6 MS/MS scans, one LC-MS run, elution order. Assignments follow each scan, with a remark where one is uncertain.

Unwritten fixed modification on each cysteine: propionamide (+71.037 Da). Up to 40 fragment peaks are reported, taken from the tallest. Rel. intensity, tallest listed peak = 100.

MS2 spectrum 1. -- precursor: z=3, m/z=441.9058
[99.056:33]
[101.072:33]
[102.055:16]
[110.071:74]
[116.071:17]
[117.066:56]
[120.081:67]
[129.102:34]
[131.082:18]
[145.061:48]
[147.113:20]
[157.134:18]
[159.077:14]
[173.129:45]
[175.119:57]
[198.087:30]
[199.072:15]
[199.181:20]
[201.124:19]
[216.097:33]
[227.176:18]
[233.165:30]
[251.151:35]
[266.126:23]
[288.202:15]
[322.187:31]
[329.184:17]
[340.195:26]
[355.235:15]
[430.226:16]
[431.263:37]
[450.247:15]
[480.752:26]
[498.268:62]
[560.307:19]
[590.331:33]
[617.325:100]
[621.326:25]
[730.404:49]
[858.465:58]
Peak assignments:
y1 +R: 175.119
y2 +L: 288.202
y3 +E[+14.0157]: 431.263
y4 +E: 560.307
y5 +G: 617.325
y6 +L: 730.404
y7 +Q: 858.465
y8^2 +H: 498.268
y10^2 +AL: 590.331
b2 +GS: 145.061
b3 +A: 216.097
b4 +L: 329.184
b3-H2O: 198.087
a2: 117.066
internal-SA-CO: 131.082
internal-SA: 159.077
internal-LH: 251.151
internal-HQ: 266.126
internal-ALH: 322.187
internal-ALHQ: 450.247
immonium Q: 101.072
immonium E: 102.055
immonium H: 110.071
Plausible peptides:
1. GSALHQLGEE[+14.0157]LR	85%
2. something unlisted	15%
Explained intensity: 66%

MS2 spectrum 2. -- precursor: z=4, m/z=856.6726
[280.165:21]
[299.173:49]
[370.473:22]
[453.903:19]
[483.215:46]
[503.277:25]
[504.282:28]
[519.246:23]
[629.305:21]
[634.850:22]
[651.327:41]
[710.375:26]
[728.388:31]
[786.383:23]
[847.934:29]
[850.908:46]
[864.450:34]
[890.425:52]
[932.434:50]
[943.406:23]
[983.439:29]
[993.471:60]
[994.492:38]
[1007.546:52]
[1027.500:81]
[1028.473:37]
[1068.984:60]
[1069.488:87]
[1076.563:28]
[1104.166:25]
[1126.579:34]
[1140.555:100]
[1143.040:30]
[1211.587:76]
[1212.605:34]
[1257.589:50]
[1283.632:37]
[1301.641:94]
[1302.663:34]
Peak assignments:
y9: 890.425
y10 +H: 1027.500
y11 +V: 1126.579
y12 +M: 1257.589
y12^2: 629.305
y15^2 +SQV: 786.383
y16^2 +E: 850.908
y17^2 +Y: 932.434
y20^2 +GDT: 1068.984
b7: 728.388
b7-H2O: 710.375
b10-H2O: 1007.546
b10-H2O^2: 504.282
b12-NH3^2: 634.850
y20^2 M+1: 1069.488
Plausible peptides:
1. KELQAGTPLSLFGDTYESQVMVHGQGSSEGLR with an M+2 precursor	90%
Explained intensity: 41%

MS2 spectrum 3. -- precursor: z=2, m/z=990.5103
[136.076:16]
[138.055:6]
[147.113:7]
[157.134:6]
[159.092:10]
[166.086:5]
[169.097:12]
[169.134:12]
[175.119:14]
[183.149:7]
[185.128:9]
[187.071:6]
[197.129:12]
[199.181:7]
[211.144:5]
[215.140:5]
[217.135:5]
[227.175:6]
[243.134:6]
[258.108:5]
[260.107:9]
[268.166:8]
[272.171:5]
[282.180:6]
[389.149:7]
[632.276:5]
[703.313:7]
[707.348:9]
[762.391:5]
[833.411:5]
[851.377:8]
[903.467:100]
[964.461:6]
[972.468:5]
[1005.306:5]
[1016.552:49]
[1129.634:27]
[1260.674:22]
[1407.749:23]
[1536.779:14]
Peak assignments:
y1 +R: 175.119
y6: 707.348
y8 +PV: 903.467
y9 +L: 1016.552
y10 +I: 1129.634
y11 +M: 1260.674
y12 +F: 1407.749
y13 +E: 1536.779
b2 +LA: 185.128
b7: 851.377
b8 +I: 964.461
b6-NH3: 703.313
a2: 157.134
internal-PV-CO: 169.134
internal-LP-CO: 183.149
internal-PV: 197.129
internal-IL-CO: 199.181
internal-LP: 211.144
internal-IL: 227.175
internal-QE: 258.108
internal-MQ: 260.107
internal-MQE: 389.149
Plausible peptides:
1. LAMQEFMILPVGAE[+14.0157]NFR	85%
2. something unlisted	15%
Explained intensity: 75%

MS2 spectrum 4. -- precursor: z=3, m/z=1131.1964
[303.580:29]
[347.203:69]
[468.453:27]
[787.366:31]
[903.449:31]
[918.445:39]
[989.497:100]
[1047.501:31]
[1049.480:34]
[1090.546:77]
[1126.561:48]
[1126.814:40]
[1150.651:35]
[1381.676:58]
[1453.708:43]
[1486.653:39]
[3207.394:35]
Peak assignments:
y3 +TAR: 347.203
y10: 989.497
y11 +T: 1090.546
y13 +YQ: 1381.676
Plausible peptides:
1. LETTWM[+15.9949]TAVSLSEMAAEAAYQTGADQASITAR with an M+1 precursor	45%
2. LETTW[+15.9949]MTAVSLSEMAAEAAYQTGADQASITAR with an M+1 precursor	5%
3. LETTWMTAVSLSEM[+15.9949]AAEAAYQTGADQASITAR with an M+1 precursor	5%
4. something unlisted	45%
The fragments leave the site open.

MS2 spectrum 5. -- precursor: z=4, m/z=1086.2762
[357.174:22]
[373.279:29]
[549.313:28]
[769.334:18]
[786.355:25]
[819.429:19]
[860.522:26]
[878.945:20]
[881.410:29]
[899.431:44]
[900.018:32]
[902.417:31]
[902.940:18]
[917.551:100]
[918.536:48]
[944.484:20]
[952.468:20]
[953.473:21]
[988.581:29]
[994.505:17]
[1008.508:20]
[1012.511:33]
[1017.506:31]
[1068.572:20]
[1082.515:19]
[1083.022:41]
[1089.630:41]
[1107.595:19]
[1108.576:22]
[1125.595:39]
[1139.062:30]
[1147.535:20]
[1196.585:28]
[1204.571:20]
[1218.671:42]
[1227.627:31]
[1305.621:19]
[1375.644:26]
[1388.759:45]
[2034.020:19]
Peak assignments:
y5: 549.313
y11: 1227.627
y16^2: 878.945
y17^2 +F: 952.468
y19^2 +ME: 1082.515
y20^2 +L: 1139.062
b3 +DLQ: 357.174
b11: 1147.535
b12 +G: 1204.571
y18-NH3^2: 1008.508
y19^2 M+1: 1083.022
Plausible peptides:
1. DLQAEADHPGIGLGWGNAM[+15.9949]LLMEFIEGTEHDVDLVLFGGR with an M+3 precursor	30%
2. DLQAEADHPGIGLGWGN[+0.9840]AM[+15.9949]LLMEFIEGTEHDVDLVLFGGR with an M+2 precursor	25%
3. something unlisted	45%
The extra dalton could be deamidation or an isotope peak.

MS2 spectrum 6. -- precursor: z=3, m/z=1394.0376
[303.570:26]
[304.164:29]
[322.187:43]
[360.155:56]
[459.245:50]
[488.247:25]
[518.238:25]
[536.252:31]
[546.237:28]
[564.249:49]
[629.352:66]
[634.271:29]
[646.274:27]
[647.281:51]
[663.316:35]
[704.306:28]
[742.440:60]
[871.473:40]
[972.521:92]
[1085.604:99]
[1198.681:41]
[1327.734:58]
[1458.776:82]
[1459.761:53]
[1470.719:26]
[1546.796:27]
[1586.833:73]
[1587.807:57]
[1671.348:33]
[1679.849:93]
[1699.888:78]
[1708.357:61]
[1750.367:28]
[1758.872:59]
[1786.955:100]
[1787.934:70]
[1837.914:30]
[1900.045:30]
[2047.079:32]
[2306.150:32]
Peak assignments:
y2 +FR: 322.187
y3 +H: 459.245
y5 +GL: 629.352
y6 +L: 742.440
y7 +E: 871.473
y8 +T: 972.521
y9 +L: 1085.604
y10 +I: 1198.681
y11 +E: 1327.734
y12 +M: 1458.776
y13 +Q: 1586.833
y14 +L: 1699.888
y15 +S: 1786.955
y16 +L: 1900.045
y17 +F: 2047.079
y29^2: 1679.849
y30^2 +G: 1708.357
y31^2 +T: 1758.872
b3 +VEM: 360.155
b5 +FG: 564.249
b6 +V: 663.316
y29-NH3^2: 1671.348
y31-NH3^2: 1750.367
b5-H2O: 546.237
a5: 536.252
internal-FGV: 304.164
Plausible peptides:
1. VEMFGVTGPGLEQSSELLEEFLSLQMEILTELGLHFR with an M+1 precursor	99%
Explained intensity: 74%

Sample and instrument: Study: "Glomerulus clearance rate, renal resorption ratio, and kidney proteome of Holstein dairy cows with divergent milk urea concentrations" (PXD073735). This sample is of Bos taurus origin. Experimental condition: strain: German Holstein; material: kidney cortex and medulla; medium: total mixed ration, 15% crude protein. Protein cleavage by trypsin. Spectrometer: Q Exactive HF.